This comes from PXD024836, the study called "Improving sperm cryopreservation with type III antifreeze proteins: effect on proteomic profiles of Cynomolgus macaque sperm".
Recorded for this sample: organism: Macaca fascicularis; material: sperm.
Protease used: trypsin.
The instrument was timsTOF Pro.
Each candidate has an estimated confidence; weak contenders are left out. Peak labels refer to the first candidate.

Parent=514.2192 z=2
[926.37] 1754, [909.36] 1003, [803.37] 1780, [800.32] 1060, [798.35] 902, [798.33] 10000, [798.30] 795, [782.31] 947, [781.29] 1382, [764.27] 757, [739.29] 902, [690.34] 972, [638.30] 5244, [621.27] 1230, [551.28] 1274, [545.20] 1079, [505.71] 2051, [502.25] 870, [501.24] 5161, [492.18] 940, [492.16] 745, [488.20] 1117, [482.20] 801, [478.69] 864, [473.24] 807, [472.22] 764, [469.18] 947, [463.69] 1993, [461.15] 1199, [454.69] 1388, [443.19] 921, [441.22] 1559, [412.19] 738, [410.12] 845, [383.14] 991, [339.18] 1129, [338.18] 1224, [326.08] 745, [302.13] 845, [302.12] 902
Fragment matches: 338.18 (y(2)), 501.24 (y(3)), 505.71 (p-NH3 2+), 621.27 (y(4)-NH3), 638.30 (y(4)), 798.33 (y(5)), 909.36 (y(6)-NH3)
Proposed sequence: TQC[Carbamidomethyl]HYYR - probable
Modifications: carbamidomethylation on C3
Mass error: -10.0 ppm
Matched intensity: 43%
Bonds covered: 4 of 6
Termini: one end was not made by the enzyme
Order not fixed by the main ion series: T1-Q2, Y6-R7